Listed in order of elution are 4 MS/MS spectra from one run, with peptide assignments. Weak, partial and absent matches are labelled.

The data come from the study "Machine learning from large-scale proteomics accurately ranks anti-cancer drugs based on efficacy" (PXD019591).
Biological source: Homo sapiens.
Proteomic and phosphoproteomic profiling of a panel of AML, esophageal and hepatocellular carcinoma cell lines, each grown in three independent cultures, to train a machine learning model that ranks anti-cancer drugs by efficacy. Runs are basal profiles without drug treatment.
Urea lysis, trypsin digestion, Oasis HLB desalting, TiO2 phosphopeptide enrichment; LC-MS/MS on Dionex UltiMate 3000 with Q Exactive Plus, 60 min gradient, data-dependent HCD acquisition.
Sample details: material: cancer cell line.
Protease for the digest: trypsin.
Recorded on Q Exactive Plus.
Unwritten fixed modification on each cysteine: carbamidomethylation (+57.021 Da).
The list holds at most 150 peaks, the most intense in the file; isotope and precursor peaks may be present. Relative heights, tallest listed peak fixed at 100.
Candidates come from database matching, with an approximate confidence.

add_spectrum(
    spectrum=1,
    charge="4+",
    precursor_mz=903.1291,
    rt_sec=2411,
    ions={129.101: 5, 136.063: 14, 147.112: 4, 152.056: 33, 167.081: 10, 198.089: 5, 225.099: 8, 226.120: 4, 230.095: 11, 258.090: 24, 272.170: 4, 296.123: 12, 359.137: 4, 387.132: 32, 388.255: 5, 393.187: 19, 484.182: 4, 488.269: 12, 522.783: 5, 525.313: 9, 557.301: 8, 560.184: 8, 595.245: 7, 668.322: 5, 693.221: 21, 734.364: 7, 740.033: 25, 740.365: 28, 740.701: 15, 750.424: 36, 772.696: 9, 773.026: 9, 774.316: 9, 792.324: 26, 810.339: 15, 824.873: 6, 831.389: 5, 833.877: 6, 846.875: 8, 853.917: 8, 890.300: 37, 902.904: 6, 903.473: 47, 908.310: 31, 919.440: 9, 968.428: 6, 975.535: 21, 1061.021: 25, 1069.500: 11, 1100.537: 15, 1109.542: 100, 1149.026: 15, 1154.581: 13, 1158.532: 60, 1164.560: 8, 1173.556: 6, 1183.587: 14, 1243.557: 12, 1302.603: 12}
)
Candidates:
1. HSS[Phospho]VSDSQPCEPPSVGTEYSQGAS[Phospho]PQPQHQLK, probability 60%
2. HSSVS[Phospho]DSQPCEPPSVGTEYSQGAS[Phospho]PQPQHQLK, probability 10%
3. HS[Phospho]SVSDSQPCEPPSVGTEYSQGAS[Phospho]PQPQHQLK, probability 10%
Identified fragments for the first candidate: {"129.10": "y1-18", "147.11": "y1", "225.10": "b2", "226.12": "internal QP", "230.10": "internal PC-28", "258.09": "internal PC", "387.13": "internal PCE", "388.26": "y3", "393.19": "b4-98", "484.18": "internal PCEP", "488.27": "y8^2+", "522.78": "y9-98^2+", "525.31": "y4", "560.18": "b5-18", "595.25": "b6-98", "693.22": "b6", "750.42": "y6", "772.70": "y21^3+", "773.03": "y21^3+ 13C", "810.34": "b8-98", "824.87": "y14^2+", "890.30": "b8-18", "908.31": "b8", "919.44": "y17-98^2+", "968.43": "y17^2+", "975.54": "y8", "1061.02": "y20-98^2+", "1109.54": "y21-98^2+", "1158.53": "y21^2+", "1302.60": "y24-98^2+"}

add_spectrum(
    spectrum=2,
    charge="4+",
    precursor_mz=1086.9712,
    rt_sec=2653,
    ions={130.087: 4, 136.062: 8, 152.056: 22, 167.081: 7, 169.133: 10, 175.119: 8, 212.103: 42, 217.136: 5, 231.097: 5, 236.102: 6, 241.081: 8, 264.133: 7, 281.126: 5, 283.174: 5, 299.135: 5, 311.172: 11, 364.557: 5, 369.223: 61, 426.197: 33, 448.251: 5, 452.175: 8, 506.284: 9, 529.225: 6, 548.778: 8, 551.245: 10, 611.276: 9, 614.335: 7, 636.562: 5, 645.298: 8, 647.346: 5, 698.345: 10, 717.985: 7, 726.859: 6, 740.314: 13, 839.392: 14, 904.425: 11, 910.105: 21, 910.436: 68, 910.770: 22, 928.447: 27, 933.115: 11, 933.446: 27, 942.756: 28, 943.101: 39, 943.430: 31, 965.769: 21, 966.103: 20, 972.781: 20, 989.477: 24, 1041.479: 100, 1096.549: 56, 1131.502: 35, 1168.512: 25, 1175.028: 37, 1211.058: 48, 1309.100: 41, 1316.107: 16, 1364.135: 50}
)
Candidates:
1. EEPNVDGQEVAPSS[Phospho]PPLAAQS[Phospho]PEGNHGHQEPASTSFHPPR, probability 70%
2. EEPNVDGQEVAPS[Phospho]SPPLAAQS[Phospho]PEGNHGHQEPASTSFHPPR, probability 20%
Identified fragments for the first candidate: {"175.12": "y1", "212.10": "internal PN", "231.10": "a2", "241.08": "b2-18", "311.17": "internal PNV", "369.22": "y3", "426.20": "internal PNVD", "452.18": "b4-18", "506.28": "y4", "548.78": "y10^2+", "551.25": "b5-18", "611.28": "internal PNVDGQ", "910.44": "y8-18", "928.45": "y8", "942.76": "y26^3+", "1041.48": "y19^2+", "1096.55": "y10", "1168.51": "b11", "1211.06": "y23-98^2+", "1316.11": "y25-98^2+"}

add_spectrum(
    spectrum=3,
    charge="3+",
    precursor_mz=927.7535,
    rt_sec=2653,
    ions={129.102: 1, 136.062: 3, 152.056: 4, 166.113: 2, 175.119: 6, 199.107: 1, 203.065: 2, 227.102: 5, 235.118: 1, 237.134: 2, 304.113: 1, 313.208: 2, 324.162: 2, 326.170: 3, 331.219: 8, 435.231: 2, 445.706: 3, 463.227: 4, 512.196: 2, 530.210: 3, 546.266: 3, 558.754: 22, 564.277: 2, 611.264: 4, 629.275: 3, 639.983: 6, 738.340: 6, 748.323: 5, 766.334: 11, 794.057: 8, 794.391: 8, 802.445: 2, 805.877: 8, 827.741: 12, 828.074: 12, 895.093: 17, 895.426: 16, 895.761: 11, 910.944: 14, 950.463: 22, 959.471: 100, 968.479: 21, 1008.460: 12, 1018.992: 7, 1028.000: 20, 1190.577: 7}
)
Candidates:
1. SDTPEVHPPLPISQS[Phospho]PENESNDRR, probability 85%
2. SDTPEVHPPLPIS[Phospho]QSPENESNDRR, probability 15%
Identified fragments for the first candidate: {"166.11": "y2^2+", "175.12": "y1", "199.11": "internal TP", "203.07": "b2", "227.10": "internal PE", "235.12": "internal HP", "237.13": "internal VH", "304.11": "b3", "313.21": "y2-18", "324.16": "y5^2+", "326.17": "internal PEV", "331.22": "y2", "445.71": "y7^2+", "463.23": "internal PEVH", "512.20": "b5-18", "530.21": "b5", "558.75": "y9^2+", "611.26": "b6-18", "629.28": "b6", "738.34": "a7", "748.32": "b7-18", "766.33": "b7", "805.88": "y14-98^2+", "895.09": "precursor-98^3+", "895.43": "precursor-98^3+ 13C", "895.76": "precursor-98^3+ 13C2", "910.94": "y16-98^2+", "959.47": "y17-98^2+", "1008.46": "y17^2+", "1028.00": "y18-98^2+", "1190.58": "y21-98^2+"}

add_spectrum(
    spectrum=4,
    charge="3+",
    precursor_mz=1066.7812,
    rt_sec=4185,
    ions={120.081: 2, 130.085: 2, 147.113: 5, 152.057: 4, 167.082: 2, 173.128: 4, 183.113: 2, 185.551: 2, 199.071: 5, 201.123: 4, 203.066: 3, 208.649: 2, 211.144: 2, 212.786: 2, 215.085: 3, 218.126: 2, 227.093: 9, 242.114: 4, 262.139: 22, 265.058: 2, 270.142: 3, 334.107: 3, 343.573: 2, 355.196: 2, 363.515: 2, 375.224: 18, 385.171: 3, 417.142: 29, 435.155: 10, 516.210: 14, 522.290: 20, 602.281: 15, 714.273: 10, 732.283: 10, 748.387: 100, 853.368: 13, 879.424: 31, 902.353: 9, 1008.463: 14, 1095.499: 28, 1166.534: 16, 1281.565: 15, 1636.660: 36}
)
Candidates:
1. DSMTVSEVTASISSPS[Phospho]EEDASEMPEFLDK, probability 90%
Identified fragments: {"120.08": "imm F", "130.09": "y1-17", "147.11": "y1", "173.13": "internal TV-28", "183.11": "internal TV-18", "201.12": "internal TV", "203.07": "b2", "262.14": "y2", "265.06": "internal PS[Phospho]", "334.11": "b3", "375.22": "y3", "417.14": "b4-18", "435.16": "b4", "516.21": "b5-18", "522.29": "y4", "602.28": "internal PEFLD", "732.28": "b7-18", "748.39": "y6", "853.37": "y15-98^2+", "879.42": "y7", "902.35": "y15^2+", "1008.46": "y8", "1095.50": "y9", "1166.53": "y10", "1281.57": "y11"}